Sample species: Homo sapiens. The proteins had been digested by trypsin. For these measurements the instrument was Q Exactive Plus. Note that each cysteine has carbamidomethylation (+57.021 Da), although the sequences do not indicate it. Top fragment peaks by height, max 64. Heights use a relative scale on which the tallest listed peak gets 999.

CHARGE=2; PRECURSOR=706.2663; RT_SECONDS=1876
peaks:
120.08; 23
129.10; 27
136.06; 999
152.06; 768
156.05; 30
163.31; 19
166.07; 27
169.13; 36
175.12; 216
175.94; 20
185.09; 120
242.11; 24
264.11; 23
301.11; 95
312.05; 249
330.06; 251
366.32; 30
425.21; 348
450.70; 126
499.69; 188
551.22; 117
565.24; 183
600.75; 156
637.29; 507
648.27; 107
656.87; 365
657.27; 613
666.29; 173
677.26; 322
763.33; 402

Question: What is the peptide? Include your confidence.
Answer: [+42.0106]-AAGGDHGS[+79.9663]PDSYR
ID confidence: near certain

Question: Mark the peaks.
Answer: y1 175.12; y3 425.21; y5 637.29; y8++ 499.69; b2 185.09; b3 242.11; b6 551.22; y7-H3PO4 763.33; y8-H3PO4++ 450.70; y11-H3PO4++ 565.24; y12-H3PO4++ 600.75; b8-H3PO4 677.26; precursor-H3PO4++ 657.27; int AGGD 301.11

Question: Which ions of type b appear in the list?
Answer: b2, b3 and b6.